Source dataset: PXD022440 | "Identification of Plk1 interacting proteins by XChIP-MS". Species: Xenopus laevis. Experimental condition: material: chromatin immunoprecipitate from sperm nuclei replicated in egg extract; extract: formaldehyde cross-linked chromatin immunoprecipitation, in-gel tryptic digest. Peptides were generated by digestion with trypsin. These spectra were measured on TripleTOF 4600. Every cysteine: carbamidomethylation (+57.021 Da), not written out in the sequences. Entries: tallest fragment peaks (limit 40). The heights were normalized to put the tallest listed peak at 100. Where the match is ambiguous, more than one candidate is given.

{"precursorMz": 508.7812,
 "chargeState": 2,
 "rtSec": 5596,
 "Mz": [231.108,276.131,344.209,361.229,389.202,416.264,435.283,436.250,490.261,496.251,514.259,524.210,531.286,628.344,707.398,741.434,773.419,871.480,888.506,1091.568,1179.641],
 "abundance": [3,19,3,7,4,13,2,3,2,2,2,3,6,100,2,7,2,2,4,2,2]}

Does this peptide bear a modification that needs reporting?
Negative.

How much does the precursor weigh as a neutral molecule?
That works out to 1015.548 Da: (m/z − 1.00728) × 2.

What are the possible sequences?
AGFLPDQLR
Posterior probability: 99%

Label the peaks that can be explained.
b(3) (276.131), y(3) (416.264), y(4)-17 (514.259), y(4) (531.286), y(5) (628.344), y(6) (741.434), y(7)-17 (871.480), y(7) (888.506)

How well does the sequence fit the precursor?
A theoretical m/z of 508.7798 puts the error at +2.7 ppm.